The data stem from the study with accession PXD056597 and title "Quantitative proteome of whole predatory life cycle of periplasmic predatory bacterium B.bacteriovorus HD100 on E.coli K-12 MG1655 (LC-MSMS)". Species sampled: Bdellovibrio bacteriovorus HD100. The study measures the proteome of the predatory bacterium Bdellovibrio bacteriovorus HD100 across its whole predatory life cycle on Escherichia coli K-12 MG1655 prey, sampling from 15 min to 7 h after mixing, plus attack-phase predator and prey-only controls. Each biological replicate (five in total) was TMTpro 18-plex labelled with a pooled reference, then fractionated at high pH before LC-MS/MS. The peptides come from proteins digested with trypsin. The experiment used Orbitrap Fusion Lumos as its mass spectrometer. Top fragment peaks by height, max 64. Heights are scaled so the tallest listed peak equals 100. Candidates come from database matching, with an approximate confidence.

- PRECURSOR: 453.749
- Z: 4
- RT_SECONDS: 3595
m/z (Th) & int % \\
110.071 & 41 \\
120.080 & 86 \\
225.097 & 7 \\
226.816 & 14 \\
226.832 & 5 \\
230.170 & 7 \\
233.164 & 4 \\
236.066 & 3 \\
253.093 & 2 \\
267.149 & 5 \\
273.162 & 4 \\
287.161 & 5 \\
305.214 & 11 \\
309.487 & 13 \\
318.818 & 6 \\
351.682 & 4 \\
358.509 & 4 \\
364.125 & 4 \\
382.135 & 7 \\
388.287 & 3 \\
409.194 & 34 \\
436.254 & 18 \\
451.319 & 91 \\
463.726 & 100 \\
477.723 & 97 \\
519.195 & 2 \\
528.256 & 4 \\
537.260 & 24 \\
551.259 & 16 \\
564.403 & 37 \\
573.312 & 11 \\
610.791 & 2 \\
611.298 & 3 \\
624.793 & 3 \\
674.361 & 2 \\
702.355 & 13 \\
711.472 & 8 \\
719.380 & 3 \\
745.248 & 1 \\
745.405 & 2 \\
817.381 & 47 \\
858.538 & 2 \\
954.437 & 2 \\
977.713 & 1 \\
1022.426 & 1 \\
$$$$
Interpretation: (+304.21)-MHEDHFFIK(+304.21)
Confidence in the match: very high
Monoisotopic mass: 1810.9686 Da; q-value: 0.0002; Organism: Bdellovibrio bacteriovorus; Stretches of unproven order: none
Ion assignments: imm H (110.071), imm F (120.080), int DH-CO (225.097), int DH (253.093), b_2++ (287.161), intact tag (305.214), b_5+++ (318.818), b_3++ (351.682), int HED-H2O (364.125), int HED (382.135), b_4++ (409.194), b_1 (436.254), y_1 (451.319), b_5++ (477.723), int HEDH (519.195), b_6++ (551.259), y_2 (564.403), b_2 (573.312), b_7++ (624.793), a_3 (674.361), b_3 (702.355), y_3 (711.472), b_4 (817.381), y_4 (858.538), b_5 (954.437)